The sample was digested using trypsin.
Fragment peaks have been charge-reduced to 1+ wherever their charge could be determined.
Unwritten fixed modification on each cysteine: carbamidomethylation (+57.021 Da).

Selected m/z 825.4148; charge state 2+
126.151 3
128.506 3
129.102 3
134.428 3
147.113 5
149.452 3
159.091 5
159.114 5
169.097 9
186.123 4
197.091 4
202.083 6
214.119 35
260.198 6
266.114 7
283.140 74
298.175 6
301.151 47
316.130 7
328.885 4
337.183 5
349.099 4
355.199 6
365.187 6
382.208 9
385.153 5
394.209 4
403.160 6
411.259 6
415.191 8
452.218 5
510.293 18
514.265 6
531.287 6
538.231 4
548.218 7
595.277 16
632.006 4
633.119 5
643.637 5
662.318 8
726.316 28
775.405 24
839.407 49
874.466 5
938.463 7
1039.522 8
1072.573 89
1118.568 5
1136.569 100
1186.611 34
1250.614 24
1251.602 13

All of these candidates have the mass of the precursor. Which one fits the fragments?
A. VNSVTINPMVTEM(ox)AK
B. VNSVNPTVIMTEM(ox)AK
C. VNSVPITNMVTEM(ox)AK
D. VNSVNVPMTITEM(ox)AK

VNSVNPTVIMTEM(ox)AK, choice B. The b and y ions that match come to 6 for A, 12 for B, 6 for C and 8 for D.

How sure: 99%
Ions assigned: {"129.102": "y(1)-H2O", "147.113": "y(1)", "186.123": "a(2)", "197.091": "b(2)-NH3", "202.083": "int NS", "214.119": "b(2)", "283.140": "b(3)-H2O", "298.175": "int PTV", "301.151": "b(3)", "365.187": "y(3)", "382.208": "b(4)-H2O", "411.259": "int PTVI", "415.191": "int NSVN", "514.265": "b(5)", "595.277": "y(5)", "662.318": "y(6)-CH4SO", "726.316": "y(6)", "775.405": "y(7)-CH4SO", "839.407": "y(7)", "938.463": "y(8)", "1039.522": "y(9)", "1072.573": "y(10)-CH4SO", "1118.568": "y(10)-H2O", "1136.569": "y(10)", "1186.611": "y(11)-CH4SO", "1250.614": "y(11)"}